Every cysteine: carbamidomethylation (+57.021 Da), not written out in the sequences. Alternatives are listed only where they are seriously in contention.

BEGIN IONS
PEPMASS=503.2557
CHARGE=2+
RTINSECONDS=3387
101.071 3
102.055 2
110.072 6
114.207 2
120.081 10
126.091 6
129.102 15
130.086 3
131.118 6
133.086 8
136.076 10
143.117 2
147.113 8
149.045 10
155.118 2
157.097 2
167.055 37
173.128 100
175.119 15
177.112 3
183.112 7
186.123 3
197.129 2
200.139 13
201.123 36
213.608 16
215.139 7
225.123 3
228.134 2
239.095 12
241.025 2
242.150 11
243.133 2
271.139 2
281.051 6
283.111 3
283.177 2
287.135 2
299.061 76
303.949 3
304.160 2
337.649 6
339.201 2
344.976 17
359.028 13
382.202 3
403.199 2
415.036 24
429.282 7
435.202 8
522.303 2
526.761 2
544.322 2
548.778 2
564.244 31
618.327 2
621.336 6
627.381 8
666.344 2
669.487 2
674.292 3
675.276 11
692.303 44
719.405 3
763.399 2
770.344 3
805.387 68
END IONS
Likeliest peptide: SILQEMER
Posterior probability: 0.99
PTMs: none | Chemical formula: C41H72N12O15S | Theoretical neutral mass: 1004.4961 Da | Error: +0.8 ppm | Explained intensity: 48% | Cleavages seen: 6 of 7 | Protein: U6 snRNA (guanine-N(2))-methyltransferase THUMPD2 (Thumpd2, Q9CZB3) | Observed mass: 1004.497 Da | Order not shown by the fragments: S1-I2
Ions assigned: a2 173.13; y6 805.39; y5 692.30; b2 201.12; y4 564.24; y1 175.12; y5-NH3 675.28; internal-LQ 242.15; y3 435.20; b2-H2O 183.11; y5-H2O(2+) 337.65; y5-H2O 674.29; imm. Q 101.07; y2 304.16; y2-NH3 287.14; imm. E 102.06; y6(2+) 403.20

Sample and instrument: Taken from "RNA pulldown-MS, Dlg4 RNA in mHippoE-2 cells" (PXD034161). In terms of species, the sample is from Mus musculus. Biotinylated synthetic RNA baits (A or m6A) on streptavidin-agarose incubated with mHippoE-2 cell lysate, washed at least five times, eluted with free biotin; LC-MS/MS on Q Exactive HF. Recorded for this sample: strain: mHippoE-2; material: hippocampal cell line lysate; extract: RNA pulldown, streptavidin-agarose, biotin elution. Proteins were subjected to digestion with trypsin. MS instrument: Q Exactive HF.